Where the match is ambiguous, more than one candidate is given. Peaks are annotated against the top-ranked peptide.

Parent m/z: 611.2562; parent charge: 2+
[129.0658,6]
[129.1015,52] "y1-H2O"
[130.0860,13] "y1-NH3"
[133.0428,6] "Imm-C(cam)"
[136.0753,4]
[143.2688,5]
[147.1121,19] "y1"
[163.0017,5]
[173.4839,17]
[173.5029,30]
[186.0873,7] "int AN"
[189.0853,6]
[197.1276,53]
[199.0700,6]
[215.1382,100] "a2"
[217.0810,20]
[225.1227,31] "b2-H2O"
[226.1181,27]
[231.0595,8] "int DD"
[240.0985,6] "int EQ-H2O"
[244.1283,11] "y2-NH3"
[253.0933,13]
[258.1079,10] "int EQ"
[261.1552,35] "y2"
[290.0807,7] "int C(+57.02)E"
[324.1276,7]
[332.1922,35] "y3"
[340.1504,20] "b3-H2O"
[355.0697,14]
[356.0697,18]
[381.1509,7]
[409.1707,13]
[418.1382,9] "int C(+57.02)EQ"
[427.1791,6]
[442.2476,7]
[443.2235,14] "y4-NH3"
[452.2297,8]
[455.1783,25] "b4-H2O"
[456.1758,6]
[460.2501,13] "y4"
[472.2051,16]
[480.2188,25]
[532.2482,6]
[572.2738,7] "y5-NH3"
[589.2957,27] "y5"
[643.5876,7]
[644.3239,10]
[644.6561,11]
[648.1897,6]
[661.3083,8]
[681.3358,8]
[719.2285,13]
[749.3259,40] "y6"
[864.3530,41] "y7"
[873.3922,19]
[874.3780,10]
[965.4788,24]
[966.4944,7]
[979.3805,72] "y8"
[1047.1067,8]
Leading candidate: ELDDC(+57.02)EQANK 0.99
Chemical formula: C47H76N14O22S
Share of listed intensity explained: 57%
Bonds covered: 8 of 9
From protein: ERO1-like protein beta (Ero1b, Q8R2E9)
Taxon: Mus musculus
Order not shown by the fragments: E1-L2

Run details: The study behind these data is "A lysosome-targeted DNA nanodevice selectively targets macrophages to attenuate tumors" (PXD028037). Sample source (organism): Mus musculus. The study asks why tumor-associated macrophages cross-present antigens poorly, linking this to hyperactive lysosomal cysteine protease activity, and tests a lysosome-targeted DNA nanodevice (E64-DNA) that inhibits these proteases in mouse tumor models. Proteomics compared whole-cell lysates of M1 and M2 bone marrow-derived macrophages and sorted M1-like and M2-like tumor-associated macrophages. Protease for the digest: trypsin. The instrument in this experiment was Orbitrap Fusion Lumos; ions were fragmented by HCD.